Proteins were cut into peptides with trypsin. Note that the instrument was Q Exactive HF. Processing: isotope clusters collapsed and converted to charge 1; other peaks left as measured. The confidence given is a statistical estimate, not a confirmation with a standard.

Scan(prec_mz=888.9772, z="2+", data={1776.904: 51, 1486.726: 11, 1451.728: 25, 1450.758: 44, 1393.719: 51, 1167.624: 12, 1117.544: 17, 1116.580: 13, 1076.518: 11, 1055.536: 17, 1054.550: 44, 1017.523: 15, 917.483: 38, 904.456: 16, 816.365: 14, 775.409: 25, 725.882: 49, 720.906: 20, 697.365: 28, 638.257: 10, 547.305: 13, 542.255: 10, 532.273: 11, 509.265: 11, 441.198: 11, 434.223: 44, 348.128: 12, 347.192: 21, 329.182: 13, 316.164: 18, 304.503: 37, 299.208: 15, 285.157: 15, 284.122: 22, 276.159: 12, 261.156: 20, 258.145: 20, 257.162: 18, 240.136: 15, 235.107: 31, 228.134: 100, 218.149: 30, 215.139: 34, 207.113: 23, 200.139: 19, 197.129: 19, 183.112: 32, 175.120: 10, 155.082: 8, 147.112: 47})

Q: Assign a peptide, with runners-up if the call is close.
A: AGVVGPELHEQLLSAEK
Chance of being right: 99%
Close rivals: none

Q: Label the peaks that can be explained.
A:
147.112,y1
155.082,internal-GP
200.139,a3
228.134,b3
258.145,y2-H2O
276.159,y2
284.122,internal-GPE
329.182,y3-H2O
347.192,y3
434.223,y4
547.305,y5
697.365,y12^2+
725.882,y13^2+
775.409,y14^2+
917.483,y8
1054.550,y9
1117.544,b11
1167.624,y10
1393.719,y12
1450.758,y13